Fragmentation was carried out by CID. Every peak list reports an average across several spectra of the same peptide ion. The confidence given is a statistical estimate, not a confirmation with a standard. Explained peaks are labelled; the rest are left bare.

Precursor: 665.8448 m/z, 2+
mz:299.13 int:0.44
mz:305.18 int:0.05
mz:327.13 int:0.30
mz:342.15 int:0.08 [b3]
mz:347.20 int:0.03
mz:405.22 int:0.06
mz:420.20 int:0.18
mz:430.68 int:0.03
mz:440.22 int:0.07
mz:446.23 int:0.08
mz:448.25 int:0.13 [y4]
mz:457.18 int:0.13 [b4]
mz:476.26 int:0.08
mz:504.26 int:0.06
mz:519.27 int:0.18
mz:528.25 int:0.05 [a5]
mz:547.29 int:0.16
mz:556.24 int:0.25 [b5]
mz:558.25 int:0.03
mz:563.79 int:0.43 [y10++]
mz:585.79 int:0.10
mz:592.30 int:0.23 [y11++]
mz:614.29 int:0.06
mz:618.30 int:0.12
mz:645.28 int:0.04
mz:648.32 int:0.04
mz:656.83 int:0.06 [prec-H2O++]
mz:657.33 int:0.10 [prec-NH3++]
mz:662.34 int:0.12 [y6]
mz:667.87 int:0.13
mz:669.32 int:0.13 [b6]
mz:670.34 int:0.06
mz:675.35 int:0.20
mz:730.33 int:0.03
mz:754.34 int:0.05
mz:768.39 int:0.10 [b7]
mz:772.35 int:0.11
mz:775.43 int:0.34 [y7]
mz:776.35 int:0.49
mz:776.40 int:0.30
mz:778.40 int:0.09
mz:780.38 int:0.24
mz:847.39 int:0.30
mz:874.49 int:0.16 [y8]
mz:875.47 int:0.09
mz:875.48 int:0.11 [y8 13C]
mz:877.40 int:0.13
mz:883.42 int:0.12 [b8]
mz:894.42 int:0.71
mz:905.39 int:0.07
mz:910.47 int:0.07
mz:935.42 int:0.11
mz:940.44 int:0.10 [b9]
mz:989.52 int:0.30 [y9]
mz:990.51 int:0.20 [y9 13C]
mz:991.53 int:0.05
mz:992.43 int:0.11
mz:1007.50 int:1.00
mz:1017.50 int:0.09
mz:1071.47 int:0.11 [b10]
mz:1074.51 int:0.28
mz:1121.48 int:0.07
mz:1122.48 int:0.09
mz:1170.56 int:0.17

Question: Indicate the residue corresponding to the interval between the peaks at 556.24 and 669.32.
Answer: The gap comes to 113.08. The residue that fits is leucine or isoleucine (L/I), residue mass 113.08.

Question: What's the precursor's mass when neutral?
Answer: Evaluating 2 × (m/z − 1.00728) gives 1329.675 Da.

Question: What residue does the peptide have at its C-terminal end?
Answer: That is lysine (K).

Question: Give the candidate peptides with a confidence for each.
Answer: FGHDVLVDGMLK (99%)

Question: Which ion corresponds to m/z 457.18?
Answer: m/z 457.18, ion b4, the first 4 residues (FGHD), charge 1+.

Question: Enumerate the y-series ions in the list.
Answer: y4, y6, y7, y8, y9, y10 and y11.